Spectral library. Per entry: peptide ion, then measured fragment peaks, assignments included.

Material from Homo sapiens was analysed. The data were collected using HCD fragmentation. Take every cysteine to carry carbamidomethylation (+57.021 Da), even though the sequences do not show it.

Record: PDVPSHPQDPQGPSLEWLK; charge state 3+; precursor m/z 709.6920
  110.071 : 8 (imm H)
  129.102 : 3 (y1-H2O)
  130.086 : 4 (y1-NH3)
  147.113 : 12 (y1)
  159.092 : 8 (imm W)
  185.092 : 20 (a2)
  213.087 : 100 (b2)
  226.118 : 9 (internal PQ)
  258.108 : 3
  260.197 : 11 (y2)
  284.160 : 7 (a3)
  304.140 : 6 (internal PSH-H2O)
  312.155 : 39 (b3)
  322.150 : 12 (internal PSH)
  341.145 : 11 (internal PQD)
  415.710 : 3
  421.220 : 3 (internal VPSH)
  429.708 : 5 (b8++)
  436.747 : 8 (y7++)
  446.275 : 10 (y3)
  465.259 : 3 (y8++)
  487.221 : 30 (b9++)
  536.246 : 4
  544.258 : 4
  566.256 : 4 (internal PQDPQ)
  575.317 : 4 (y4)
  577.813 : 22 (y10++)
  585.781 : 4
  599.777 : 9 (b11++)
  605.303 : 9 (a6)
  615.287 : 5 (b6-H2O)
  628.290 : 4 (b12++)
  633.298 : 20 (b6)
  662.288 : 21 (internal PSHPQD)
  685.818 : 4
  703.681 : 3 (p-H2O+++)
  704.013 : 6 (p-NH3+++)
  747.882 : 26 (y13++)
  761.358 : 8
  775.434 : 4 (y6)
  816.414 : 6 (y14++)
  841.394 : 6 (b16++)
  841.896 : 6 (b16++ iso1)
  849.929 : 4
  859.411 : 3
  860.432 : 4
  864.421 : 13
  872.488 : 18 (y7)
  876.385 : 5
  887.399 : 6
  899.450 : 5 (y16-H2O++)
  908.455 : 77 (y16++)
  929.510 : 37 (y8)
  955.424 : 3 (b9-H2O)
  957.988 : 28 (y17++)
  973.435 : 20 (b9)
  977.504 : 6
  1007.493 : 4
  1015.502 : 27 (y18++)
  1057.565 : 4 (y9)
  1154.618 : 38 (y10)
  1198.545 : 4 (b11)
  1269.642 : 7 (y11)
  1494.754 : 9 (y13)
Probability: 99%

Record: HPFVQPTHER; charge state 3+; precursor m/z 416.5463
  110.071 : 80 (imm H)
  120.081 : 5 (imm F)
  121.252 : 3
  126.675 : 3
  175.118 : 20 (y1)
  185.165 : 4
  217.133 : 31 (internal PF-CO)
  219.148 : 5
  221.114 : 4 (y3++)
  235.118 : 24 (b2)
  245.127 : 29 (internal PF)
  304.160 : 10 (y2)
  320.163 : 7 (y5++)
  323.958 : 5
  344.197 : 9 (internal PFV)
  364.176 : 31 (b3-H2O)
  370.860 : 6 (y9+++)
  375.681 : 6 (y6-NH3++)
  382.185 : 8 (b3)
  393.232 : 4
  404.871 : 10
  410.541 : 5 (p-H2O+++)
  410.875 : 10 (p-NH3+++)
  433.719 : 6
  441.218 : 33 (y3)
  463.243 : 7 (b4-H2O)
  472.249 : 6
  480.268 : 7
  481.254 : 19 (b4)
  542.268 : 23 (y4)
  555.784 : 8 (y9++)
  591.305 : 6 (b5-H2O)
  609.309 : 10 (b5)
  639.319 : 100 (y5)
  750.348 : 7 (y6-NH3)
  767.377 : 22 (y6)
  866.446 : 21 (y7)
  981.480 : 6
  996.436 : 5
Probability: 99%

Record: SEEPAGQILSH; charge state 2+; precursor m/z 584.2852
  110.072 : 8 (imm H)
  120.081 : 3
  129.103 : 14
  130.087 : 3
  136.076 : 9
  141.103 : 7 (internal PA-CO)
  147.113 : 4
  154.050 : 4
  156.077 : 17 (y1)
  169.098 : 7 (internal PA)
  171.077 : 10
  175.119 : 8
  186.088 : 3 (internal GQ)
  189.072 : 3
  189.088 : 57 (a2)
  199.072 : 4 (b2-H2O)
  209.092 : 6
  215.140 : 4
  217.083 : 100 (b2)
  225.100 : 4 (y2-H2O)
  243.110 : 22 (y2)
  244.165 : 17
  257.125 : 7 (internal AGQ)
  259.093 : 4 (internal EE)
  274.015 : 8
  284.010 : 19
  287.100 : 4
  305.992 : 4
  306.992 : 14
  311.174 : 3
  315.041 : 7
  316.044 : 9
  328.115 : 3 (b3-H2O)
  343.235 : 3
  346.126 : 22 (b3)
  354.178 : 17 (internal PAGQ)
  356.194 : 18 (y3)
  358.161 : 9
  411.728 : 69 (y8++)
  441.266 : 4
  453.977 : 3
  454.975 : 3
  464.959 : 7
  465.212 : 9
  467.262 : 13 (internal PAGQI)
  469.280 : 20 (y4)
  471.989 : 8
  481.074 : 4
  496.994 : 9
  499.087 : 3
  507.971 : 7
  574.795 : 3
  575.295 : 7
  580.344 : 11 (internal PAGQIL)
  654.361 : 25 (y6)
  667.380 : 10
  725.401 : 20 (y7)
  804.434 : 4 (y8-H2O)
  822.448 : 94 (y8)
  838.431 : 10
  880.531 : 9
  923.466 : 6
  933.477 : 8 (y9-H2O)
  951.493 : 13 (y9)
Probability: 99%

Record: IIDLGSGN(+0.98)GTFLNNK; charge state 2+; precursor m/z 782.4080
  129.103 : 6 (y1-H2O)
  147.113 : 3 (y1)
  171.113 : 3 (internal LG)
  199.181 : 75 (a2)
  201.124 : 17 (internal ID-CO)
  226.119 : 2
  227.176 : 33 (b2)
  229.119 : 14 (internal ID)
  244.129 : 2 (y2-NH3)
  261.157 : 11 (y2)
  286.140 : 10 (internal DLG)
  341.146 : 3
  342.203 : 100 (b3)
  354.203 : 2
  355.163 : 6
  358.173 : 4 (y3-NH3)
  371.230 : 3
  373.174 : 4 (internal DLGS)
  375.200 : 27 (y3)
  399.226 : 10 (internal IDLG)
  427.292 : 9 (a4)
  430.197 : 2
  455.289 : 3 (b4)
  468.245 : 5
  471.258 : 3 (y4-NH3)
  484.316 : 2 (a5)
  486.258 : 2
  488.285 : 18 (y4)
  512.311 : 3 (b5)
  546.261 : 4 (y11-H2O++)
  573.271 : 2
  602.804 : 2 (y12-H2O++)
  611.814 : 3 (y12++)
  635.353 : 12 (y5)
  660.311 : 3 (y13-H2O++)
  717.322 : 4
  735.338 : 2
  736.402 : 8 (y6)
  773.398 : 2 (p-H2O++)
  776.402 : 3 (y7-NH3)
  793.423 : 33 (y7)
  814.341 : 2
  832.355 : 2
  891.425 : 3 (y8-NH3)
  908.450 : 21 (y8)
  945.433 : 3
  947.447 : 3
  948.452 : 3 (y9-NH3)
  963.434 : 3
  965.472 : 37 (y9)
  1034.500 : 2 (y10-H2O)
  1035.488 : 3
  1052.504 : 31 (y10)
  1074.498 : 2
  1091.516 : 8 (y11-H2O)
  1092.510 : 9
  1109.526 : 78 (y11)
  1204.605 : 2 (y12-H2O)
  1205.595 : 3 (y12-NH3)
  1222.611 : 17 (y12)
  1319.629 : 6 (y13-H2O)
  1320.628 : 7 (y13-H2O iso1)
  1337.637 : 41 (y13)
  1450.713 : 2 (y14)
Probability: 99%